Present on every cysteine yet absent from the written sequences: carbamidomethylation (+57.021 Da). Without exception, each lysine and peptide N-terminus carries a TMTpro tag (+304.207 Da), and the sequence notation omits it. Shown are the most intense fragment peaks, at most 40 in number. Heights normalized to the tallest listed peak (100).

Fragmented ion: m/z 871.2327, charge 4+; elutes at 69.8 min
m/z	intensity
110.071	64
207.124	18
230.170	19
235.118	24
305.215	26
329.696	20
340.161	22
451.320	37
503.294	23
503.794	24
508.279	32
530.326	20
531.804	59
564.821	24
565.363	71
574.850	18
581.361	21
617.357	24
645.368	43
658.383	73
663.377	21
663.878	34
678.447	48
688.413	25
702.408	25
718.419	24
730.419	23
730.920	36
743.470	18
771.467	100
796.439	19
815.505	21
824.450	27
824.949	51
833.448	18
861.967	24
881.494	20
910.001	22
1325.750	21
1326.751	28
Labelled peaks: 451.320 [y1]; 565.363 [y2]; 678.447 [y3]; 815.505 [y4]; 1325.750 [y9]; 663.377 [y9++]; 530.326 [b2]; 658.383 [b3]; 771.467 [b4]; 503.294 [b6++]; 531.804 [b7++]; 645.368 [b10++]; 730.419 [b12++]; 824.450 [b14++]; 743.470 [a4]; 207.124 [int(PH-CO)]; 235.118 [int(PH)]; 340.161 [int(PGGQ)]; 110.071 [imm H]; 305.215 [intact tag]; 503.794 [b6++ M+1]; 663.878 [y9++ M+1]; 730.920 [b12++ M+1]; 824.949 [b14++ M+1]; 1326.751 [y9 M+1]
Peptide: PQQLPHGLGGIGMGLGPGGQPIDANHLNK
Confidence: probable, 90%
Other possibilities: none found
Formula: C141[13C]14H251N41[15N]4O43S
Precursor error: +3.1 ppm
Intensity explained: 73%
Backbone bonds with an ion: 13 of 28
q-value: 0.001
Precursor neutral mass: 3480.902 Da

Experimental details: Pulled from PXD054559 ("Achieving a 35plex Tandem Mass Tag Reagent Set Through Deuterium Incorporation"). Taxonomy: Homo sapiens. Sample details: material: cells. The protease used was trypsin. Which fragmentation method? HCD.